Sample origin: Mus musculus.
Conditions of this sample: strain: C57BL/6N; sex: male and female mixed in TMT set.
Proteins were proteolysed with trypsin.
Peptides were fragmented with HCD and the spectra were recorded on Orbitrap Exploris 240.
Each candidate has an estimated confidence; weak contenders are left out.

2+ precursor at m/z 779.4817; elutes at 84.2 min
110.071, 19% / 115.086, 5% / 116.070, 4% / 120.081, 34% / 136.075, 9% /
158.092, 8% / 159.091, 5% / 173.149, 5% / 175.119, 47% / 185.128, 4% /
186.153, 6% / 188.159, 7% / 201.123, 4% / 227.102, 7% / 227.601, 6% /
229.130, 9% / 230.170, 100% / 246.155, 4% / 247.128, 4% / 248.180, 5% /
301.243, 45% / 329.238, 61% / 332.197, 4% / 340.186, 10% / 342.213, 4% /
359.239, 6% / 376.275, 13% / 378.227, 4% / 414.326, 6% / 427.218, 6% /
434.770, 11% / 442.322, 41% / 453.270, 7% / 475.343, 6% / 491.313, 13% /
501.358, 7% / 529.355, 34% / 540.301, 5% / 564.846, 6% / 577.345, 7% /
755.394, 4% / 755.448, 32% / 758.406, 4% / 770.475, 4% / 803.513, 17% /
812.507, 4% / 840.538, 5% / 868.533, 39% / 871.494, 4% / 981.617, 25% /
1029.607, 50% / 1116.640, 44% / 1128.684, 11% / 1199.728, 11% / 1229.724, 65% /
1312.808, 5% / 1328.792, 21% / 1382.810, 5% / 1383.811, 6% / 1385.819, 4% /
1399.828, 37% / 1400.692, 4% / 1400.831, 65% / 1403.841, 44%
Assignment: (tmt)-VLSPELLFALAR 0.99
Modified residues: a TMT 6/10/11-plex tag on the N-terminus; Chemical formula: C71[13C]4H125N16[15N]O18; Observed mass: 1556.949 Da; Residues the ladder does not order: P4-E5
Assignments: 175.119 = y1, 246.155 = y2, 359.239 = y3, 577.345 = y5, 803.513 = y7, 1029.607 = y9, 1116.640 = y10, 1229.724 = y11, 329.238 = b1, 442.322 = b2, 529.355 = b3, 755.448 = b5, 868.533 = b6, 981.617 = b7, 1128.684 = b8, 1199.728 = b9, 1312.808 = b10, 158.092 = y1-NH3, 229.130 = y2-NH3, 342.213 = y3-NH3, 301.243 = a1, 414.326 = a2, 501.358 = a3, 840.538 = a6, 770.475 = precursor-H2O 2+, 185.128 = int(AL), 201.123 = int(LS), 227.102 = int(PE), 332.197 = int(LFA), 340.186 = int(PEL), 427.218 = int(LSPE), 453.270 = int(PELL), 120.081 = imm. F, 230.170 = whole tag